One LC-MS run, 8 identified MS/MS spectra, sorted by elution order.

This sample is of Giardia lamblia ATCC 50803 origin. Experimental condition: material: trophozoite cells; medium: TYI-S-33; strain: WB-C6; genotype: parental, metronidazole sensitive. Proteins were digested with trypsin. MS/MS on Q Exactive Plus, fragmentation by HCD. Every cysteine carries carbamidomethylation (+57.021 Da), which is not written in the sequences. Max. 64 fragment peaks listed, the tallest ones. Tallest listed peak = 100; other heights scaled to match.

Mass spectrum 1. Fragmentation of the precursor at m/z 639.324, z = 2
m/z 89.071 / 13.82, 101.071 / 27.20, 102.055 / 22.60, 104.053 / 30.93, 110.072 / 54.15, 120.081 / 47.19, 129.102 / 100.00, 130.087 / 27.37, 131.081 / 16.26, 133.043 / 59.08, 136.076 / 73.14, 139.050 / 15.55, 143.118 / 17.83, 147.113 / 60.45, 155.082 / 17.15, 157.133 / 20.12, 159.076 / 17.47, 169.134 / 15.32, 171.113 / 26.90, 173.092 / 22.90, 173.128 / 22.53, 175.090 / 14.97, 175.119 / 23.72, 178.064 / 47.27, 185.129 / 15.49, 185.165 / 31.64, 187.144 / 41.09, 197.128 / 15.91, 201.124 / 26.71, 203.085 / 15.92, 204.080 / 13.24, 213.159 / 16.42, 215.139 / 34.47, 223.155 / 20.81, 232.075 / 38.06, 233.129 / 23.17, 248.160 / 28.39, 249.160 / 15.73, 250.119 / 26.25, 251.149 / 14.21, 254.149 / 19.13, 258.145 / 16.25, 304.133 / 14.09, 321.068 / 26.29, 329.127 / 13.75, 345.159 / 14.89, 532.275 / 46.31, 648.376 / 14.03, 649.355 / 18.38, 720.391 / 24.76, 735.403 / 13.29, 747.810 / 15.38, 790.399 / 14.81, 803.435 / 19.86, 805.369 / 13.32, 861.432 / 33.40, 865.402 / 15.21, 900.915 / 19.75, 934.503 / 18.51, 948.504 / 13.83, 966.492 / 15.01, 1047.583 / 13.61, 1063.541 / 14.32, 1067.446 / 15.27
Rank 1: MATLAEENSALK (confidence 90%)
Peak assignments: {"129.102": "y1-H2O", "147.113": "y1", "861.432": "y8", "104.053": "Imm-M", "130.087": "y1-NH3", "102.055": "Imm-E", "203.085": "b2", "175.090": "a2", "790.399": "y7", "304.133": "b3"}

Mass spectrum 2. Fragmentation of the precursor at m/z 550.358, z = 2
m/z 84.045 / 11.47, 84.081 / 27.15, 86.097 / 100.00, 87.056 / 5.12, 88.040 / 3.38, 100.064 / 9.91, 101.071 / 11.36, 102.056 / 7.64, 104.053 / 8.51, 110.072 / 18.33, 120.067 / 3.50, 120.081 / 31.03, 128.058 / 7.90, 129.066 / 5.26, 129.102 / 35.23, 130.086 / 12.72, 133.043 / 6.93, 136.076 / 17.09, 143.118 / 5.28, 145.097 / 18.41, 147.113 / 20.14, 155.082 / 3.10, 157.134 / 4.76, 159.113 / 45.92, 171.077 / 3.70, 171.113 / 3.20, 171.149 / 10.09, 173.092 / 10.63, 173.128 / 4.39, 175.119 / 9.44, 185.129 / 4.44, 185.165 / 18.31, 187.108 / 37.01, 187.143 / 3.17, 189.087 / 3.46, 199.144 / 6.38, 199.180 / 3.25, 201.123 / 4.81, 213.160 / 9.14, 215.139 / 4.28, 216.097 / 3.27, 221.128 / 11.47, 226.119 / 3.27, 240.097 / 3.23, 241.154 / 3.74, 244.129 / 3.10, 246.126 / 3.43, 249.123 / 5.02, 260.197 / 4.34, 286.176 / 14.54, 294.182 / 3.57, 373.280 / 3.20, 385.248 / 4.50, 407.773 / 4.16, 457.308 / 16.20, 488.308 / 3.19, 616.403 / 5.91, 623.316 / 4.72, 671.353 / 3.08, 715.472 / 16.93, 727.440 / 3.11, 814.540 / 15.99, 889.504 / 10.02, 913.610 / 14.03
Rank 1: SVVVVKDILK (confidence 99%)
Peak assignments: {"86.097": "Imm-L/I", "159.113": "a2", "187.108": "b2", "129.102": "y1-H2O", "84.081": "Imm-K-NH3", "147.113": "y1", "715.472": "y6", "457.308": "y8++", "814.540": "y7", "286.176": "b3", "913.610": "y8", "130.086": "y1-NH3", "171.149": "internal VV-CO", "199.144": "internal VV", "616.403": "y5", "385.248": "b4", "260.197": "y2", "407.773": "y7++", "88.040": "Imm-D", "373.280": "y3", "488.308": "y4", "727.440": "b7", "244.129": "internal KD"}

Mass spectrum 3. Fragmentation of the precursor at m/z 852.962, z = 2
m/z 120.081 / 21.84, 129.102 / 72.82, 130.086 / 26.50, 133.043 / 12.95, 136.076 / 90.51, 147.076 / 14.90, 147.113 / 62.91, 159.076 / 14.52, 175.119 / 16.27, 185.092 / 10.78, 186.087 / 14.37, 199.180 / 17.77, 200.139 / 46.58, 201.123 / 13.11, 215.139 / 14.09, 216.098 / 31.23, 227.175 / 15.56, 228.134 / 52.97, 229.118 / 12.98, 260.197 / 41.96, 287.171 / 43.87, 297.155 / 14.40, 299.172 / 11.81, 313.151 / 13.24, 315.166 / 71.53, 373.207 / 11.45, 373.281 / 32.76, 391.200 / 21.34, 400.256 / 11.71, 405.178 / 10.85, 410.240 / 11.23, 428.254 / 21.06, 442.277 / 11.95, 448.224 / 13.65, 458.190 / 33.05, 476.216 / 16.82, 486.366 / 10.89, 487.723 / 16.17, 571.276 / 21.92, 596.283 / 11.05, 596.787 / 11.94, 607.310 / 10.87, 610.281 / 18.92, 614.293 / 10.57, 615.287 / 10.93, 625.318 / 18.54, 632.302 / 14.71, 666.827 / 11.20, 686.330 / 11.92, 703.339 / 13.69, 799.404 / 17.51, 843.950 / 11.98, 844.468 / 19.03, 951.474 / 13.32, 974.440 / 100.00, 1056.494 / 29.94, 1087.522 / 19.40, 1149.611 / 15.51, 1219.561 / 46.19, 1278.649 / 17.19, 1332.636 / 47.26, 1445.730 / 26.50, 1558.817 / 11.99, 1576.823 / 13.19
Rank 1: KGQLEQDEAGYILLK (confidence 99%)
Peak assignments: {"136.076": "Imm-Y", "129.102": "y1-H2O", "147.113": "y1", "1332.636": "b12", "1219.561": "b11", "260.197": "y2", "373.281": "y3", "1056.494": "b10", "130.086": "y1-NH3", "1445.730": "b13", "391.200": "b7-H2O++", "610.281": "b11++", "799.404": "b7", "1278.649": "y11", "1149.611": "y10", "297.155": "b3-NH3", "1576.823": "y14", "1558.817": "b14", "843.950": "p-H2O++", "299.172": "internal GQL", "410.240": "b4-NH3", "666.827": "b12++", "486.366": "y4"}

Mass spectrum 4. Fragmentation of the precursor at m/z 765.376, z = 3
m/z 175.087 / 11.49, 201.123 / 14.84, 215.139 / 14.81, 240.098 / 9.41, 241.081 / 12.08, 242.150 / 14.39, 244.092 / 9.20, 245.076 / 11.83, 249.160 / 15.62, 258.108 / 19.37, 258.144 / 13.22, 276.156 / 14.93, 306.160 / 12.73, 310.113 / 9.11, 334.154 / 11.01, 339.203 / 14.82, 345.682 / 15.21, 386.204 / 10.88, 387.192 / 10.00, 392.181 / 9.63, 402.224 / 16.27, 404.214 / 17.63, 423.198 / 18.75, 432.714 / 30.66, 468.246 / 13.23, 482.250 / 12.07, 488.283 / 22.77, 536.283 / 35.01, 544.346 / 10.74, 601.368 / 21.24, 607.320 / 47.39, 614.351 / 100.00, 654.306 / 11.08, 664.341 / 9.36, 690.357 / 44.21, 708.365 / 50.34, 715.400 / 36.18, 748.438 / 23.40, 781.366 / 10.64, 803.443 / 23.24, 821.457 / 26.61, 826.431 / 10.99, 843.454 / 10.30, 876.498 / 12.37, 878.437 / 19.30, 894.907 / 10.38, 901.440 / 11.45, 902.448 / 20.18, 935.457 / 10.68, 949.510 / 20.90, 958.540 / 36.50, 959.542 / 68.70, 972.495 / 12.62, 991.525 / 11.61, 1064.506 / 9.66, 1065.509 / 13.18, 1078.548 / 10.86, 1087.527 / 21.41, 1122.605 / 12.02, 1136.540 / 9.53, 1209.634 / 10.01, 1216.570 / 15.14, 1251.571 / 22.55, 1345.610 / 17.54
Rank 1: HGDILATLQEEDEQTPLQEK (confidence 99%)
Peak assignments: {"614.351": "y5", "708.365": "b7", "607.320": "b6", "690.357": "b7-H2O", "715.400": "y6", "536.283": "b5", "821.457": "b8", "803.443": "b8-H2O", "1087.527": "y9", "949.510": "b9", "258.108": "internal QE", "423.198": "b4", "404.214": "y3", "1345.610": "y11", "402.224": "b8-H2O++", "345.682": "b7-H2O++", "1216.570": "y10", "276.156": "y2", "339.203": "internal PLQ", "215.139": "internal TL", "242.150": "internal LQ", "468.246": "internal PLQE", "258.144": "y2-H2O", "1065.509": "b19-H2O++", "972.495": "y8", "245.076": "internal ED", "826.431": "y7-NH3", "386.204": "y3-H2O", "1078.548": "b10", "781.366": "b14-H2O++", "843.454": "y7", "387.192": "y3-NH3", "240.098": "internal QE-H2O", "310.113": "b3"}

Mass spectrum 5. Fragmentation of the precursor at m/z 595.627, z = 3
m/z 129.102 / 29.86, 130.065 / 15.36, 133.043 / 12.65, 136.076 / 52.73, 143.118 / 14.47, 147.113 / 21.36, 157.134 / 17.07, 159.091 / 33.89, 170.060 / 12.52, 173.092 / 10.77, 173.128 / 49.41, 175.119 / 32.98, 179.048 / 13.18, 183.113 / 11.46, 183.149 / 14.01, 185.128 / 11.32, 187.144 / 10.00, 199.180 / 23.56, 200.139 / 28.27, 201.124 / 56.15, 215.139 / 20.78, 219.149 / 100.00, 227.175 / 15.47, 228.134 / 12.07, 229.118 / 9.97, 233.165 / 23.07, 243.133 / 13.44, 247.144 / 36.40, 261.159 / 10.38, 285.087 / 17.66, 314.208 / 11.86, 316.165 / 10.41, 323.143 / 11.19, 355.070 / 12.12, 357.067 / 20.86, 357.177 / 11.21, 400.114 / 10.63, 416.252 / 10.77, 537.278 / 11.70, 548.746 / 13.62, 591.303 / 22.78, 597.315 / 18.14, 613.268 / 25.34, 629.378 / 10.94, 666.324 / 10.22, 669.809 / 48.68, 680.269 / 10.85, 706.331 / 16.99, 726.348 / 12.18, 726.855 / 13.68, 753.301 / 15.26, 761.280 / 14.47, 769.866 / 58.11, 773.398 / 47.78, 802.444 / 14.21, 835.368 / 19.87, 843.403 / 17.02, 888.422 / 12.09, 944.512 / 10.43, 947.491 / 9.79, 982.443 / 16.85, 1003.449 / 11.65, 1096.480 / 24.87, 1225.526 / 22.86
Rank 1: VFSLLENFEDQCRK (confidence 99%)
Peak assignments: {"219.149": "a2", "769.866": "y12++", "669.809": "y10++", "247.144": "b2", "129.102": "y1-H2O", "613.268": "y9++", "1096.480": "y8", "1225.526": "y9", "591.303": "y4", "147.113": "y1", "835.368": "y6", "843.403": "y13++", "706.331": "y5", "982.443": "y7", "726.855": "y11++ isotope", "548.746": "y8++", "133.043": "Imm-C(cam)", "726.348": "y11++", "314.208": "internal SLL", "357.177": "internal LEN", "316.165": "b3-H2O"}

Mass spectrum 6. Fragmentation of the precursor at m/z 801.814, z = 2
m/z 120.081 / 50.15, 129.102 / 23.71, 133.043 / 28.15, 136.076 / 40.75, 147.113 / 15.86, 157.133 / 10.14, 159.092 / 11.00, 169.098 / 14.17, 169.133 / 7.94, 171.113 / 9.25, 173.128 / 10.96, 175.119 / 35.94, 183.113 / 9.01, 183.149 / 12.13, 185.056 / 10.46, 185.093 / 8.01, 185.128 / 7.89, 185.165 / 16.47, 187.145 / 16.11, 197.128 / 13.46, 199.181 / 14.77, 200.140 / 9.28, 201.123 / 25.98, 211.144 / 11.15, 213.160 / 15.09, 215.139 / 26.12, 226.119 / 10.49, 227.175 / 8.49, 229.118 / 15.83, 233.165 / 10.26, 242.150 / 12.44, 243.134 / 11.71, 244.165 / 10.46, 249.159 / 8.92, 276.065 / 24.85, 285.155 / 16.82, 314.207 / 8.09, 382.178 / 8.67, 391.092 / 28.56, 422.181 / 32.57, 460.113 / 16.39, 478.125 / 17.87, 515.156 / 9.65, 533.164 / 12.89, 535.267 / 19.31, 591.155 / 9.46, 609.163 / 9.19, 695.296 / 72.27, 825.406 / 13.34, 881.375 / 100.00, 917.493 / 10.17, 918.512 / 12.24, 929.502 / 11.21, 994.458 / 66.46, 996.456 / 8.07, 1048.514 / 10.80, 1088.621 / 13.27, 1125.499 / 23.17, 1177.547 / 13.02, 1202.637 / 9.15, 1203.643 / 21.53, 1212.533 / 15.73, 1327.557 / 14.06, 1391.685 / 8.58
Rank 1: CDDSMLWCLSCR (confidence 99%)
Peak assignments: {"881.375": "y6", "695.296": "y5", "994.458": "y7", "175.119": "y1", "422.181": "y3", "391.092": "b3", "133.043": "a1", "201.123": "internal LS", "276.065": "b2", "1125.499": "y8", "535.267": "y4", "478.125": "b4", "460.113": "b4-H2O", "1212.533": "y9", "1327.557": "y10", "159.092": "Imm-W", "173.128": "internal LS-CO", "591.155": "b5-H2O", "609.163": "b5", "183.113": "internal LS-H2O"}

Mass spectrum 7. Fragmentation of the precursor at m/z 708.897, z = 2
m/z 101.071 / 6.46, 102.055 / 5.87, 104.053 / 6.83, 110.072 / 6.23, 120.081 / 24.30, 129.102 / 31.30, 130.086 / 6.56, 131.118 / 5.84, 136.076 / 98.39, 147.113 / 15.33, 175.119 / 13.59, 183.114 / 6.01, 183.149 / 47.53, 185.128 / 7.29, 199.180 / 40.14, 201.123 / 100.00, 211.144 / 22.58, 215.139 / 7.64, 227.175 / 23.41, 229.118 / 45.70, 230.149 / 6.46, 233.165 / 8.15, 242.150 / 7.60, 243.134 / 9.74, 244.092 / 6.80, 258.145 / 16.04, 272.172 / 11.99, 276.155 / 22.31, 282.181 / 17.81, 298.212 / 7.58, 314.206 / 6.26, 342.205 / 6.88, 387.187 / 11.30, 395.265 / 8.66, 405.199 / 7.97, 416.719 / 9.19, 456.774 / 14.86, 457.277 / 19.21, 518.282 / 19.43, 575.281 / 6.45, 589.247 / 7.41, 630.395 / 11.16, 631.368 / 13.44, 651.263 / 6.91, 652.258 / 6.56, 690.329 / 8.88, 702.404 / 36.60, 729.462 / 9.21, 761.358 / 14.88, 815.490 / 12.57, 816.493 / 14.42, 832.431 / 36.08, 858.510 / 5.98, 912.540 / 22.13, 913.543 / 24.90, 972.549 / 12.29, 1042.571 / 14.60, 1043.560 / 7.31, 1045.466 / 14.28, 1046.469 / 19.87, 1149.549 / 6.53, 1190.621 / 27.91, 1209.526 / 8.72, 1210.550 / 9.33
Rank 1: ILSMNEVTQLLR (confidence 90%)
Peak assignments: {"199.180": "a2", "1190.621": "y10", "227.175": "b2", "175.119": "y1", "972.549": "y8", "630.395": "y5", "729.462": "y6", "104.053": "Imm-M", "101.071": "Imm-Q", "314.206": "b3", "858.510": "y7", "102.055": "Imm-E"}

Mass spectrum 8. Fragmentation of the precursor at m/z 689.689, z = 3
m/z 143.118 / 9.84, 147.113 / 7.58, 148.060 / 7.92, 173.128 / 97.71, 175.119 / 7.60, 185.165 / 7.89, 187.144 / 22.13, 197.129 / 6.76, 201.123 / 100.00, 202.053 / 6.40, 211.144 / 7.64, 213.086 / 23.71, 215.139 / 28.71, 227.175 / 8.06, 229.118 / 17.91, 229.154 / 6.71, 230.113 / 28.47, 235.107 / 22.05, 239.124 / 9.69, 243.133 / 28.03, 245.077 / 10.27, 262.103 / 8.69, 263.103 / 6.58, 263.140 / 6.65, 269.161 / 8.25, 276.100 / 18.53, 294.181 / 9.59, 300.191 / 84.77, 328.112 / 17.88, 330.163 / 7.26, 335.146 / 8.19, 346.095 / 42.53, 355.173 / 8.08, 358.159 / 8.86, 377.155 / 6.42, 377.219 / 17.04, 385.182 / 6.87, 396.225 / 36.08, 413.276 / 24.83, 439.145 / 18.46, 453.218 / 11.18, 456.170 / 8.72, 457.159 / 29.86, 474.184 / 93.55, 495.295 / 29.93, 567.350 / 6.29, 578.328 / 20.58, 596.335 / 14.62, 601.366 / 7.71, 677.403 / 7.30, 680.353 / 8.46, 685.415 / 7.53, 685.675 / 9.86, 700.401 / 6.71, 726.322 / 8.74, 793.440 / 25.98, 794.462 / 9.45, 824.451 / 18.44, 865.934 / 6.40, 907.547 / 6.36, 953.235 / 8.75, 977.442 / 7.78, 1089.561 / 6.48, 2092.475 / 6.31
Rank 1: TVVIPGIQVTVEVEEPDNE (confidence 90%)
Peak assignments: {"201.123": "b2", "173.128": "a2", "474.184": "y4", "300.191": "b3", "396.225": "internal PGIQ", "495.295": "internal PGIQV", "457.159": "y4-NH3", "413.276": "b4", "213.086": "internal PD", "229.118": "internal VE", "596.335": "internal PGIQVT", "245.077": "y2-NH3", "358.159": "internal EVE", "456.170": "y4-H2O", "262.103": "y2", "148.060": "y1", "211.144": "internal IP", "330.163": "internal TVE", "567.350": "b6"}